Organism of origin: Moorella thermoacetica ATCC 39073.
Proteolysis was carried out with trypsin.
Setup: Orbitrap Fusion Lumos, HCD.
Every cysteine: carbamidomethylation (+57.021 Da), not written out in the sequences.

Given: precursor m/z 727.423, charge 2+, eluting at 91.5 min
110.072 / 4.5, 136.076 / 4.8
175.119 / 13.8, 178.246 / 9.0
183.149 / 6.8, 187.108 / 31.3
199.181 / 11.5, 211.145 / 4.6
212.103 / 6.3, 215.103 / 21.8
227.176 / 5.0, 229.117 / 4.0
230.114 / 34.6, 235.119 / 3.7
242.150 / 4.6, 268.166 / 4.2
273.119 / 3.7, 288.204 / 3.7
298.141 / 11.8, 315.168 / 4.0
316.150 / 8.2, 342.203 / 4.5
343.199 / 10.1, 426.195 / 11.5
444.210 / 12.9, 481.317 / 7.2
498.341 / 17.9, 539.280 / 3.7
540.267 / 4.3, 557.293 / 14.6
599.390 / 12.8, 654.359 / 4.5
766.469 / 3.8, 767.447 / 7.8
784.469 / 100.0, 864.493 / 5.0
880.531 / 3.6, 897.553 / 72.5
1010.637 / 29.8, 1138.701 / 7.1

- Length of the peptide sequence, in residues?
  13 residues long.

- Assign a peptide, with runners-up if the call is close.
  DVTQLIGQTPILR (prob. 99%)

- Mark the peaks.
  175.12 -> y1 | 183.15 -> internal PI-CO | 187.11 -> a2 | 199.18 -> internal LI-CO | 211.15 -> internal PI | 212.10 -> internal TQ-H2O | 215.10 -> b2 | 227.18 -> internal LI | 230.11 -> internal TQ | 242.15 -> internal QL | 288.20 -> y2 | 298.14 -> b3-H2O | 316.15 -> b3 | 343.20 -> internal TQL | 426.20 -> b4-H2O | 444.21 -> b4 | 481.32 -> y4-NH3 | 498.34 -> y4 | 539.28 -> b5-H2O | 540.27 -> b5-NH3 | 557.29 -> b5 | 599.39 -> y5 | 767.45 -> y7-NH3 | 784.47 -> y7 | 880.53 -> y8-NH3 | 897.55 -> y8 | 1010.64 -> y9 | 1138.70 -> y10

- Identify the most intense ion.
  mz=784.469; ion=y7; description=the last 7 residues (GQTPILR), charge 1+

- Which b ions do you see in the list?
  b2, b3, b4 and b5.

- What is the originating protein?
  Cysteine synthase (Moth_1706, Q2RHT1), residues 6 to 18; number of other genes with the same peptide: 1.